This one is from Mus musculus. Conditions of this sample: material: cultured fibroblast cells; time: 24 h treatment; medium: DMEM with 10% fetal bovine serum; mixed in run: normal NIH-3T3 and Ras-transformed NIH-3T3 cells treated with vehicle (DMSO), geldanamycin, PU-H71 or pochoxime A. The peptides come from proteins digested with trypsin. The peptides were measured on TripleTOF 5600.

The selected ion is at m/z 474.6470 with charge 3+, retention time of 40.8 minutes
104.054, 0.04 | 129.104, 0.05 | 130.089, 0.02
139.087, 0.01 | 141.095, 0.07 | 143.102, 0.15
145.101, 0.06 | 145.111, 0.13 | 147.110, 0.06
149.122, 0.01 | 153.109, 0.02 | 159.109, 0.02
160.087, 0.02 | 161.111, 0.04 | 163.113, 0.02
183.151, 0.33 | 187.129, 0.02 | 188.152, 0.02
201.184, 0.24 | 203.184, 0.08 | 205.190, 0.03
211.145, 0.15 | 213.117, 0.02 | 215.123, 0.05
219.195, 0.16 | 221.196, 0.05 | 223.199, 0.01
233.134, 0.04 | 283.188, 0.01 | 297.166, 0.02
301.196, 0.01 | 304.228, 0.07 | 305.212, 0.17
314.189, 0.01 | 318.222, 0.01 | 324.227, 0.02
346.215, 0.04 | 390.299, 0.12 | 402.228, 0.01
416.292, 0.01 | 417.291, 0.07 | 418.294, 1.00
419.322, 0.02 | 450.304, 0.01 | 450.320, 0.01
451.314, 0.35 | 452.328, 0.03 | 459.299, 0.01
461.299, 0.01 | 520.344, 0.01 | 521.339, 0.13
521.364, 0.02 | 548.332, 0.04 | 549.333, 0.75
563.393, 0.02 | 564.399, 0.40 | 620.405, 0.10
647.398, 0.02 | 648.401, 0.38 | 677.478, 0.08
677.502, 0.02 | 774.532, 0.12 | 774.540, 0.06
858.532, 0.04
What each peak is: 451.314 y1, 564.399 y2, 677.478 y3, 774.540 y4, 418.294 b1, 549.333 b2, 648.401 b3, 858.532 b5, 390.299 a1, 521.339 a2, 620.405 a3, 324.227 PLL internal, 104.054 imm(M), 305.212 whole tag
Matches:
1) [+304.2054]-LMVPLLK[+304.2054], 99%
PTMs: an iTRAQ 8-plex tag on the N-terminus and an iTRAQ 8-plex tag on K7 | Formula: C53[13C]14H120N14[15N]2O14S | Precursor mass error: -7.7 ppm | Organism: Mus musculus | Neutral mass: 1420.919 Da | Residues whose order the peaks leave open: none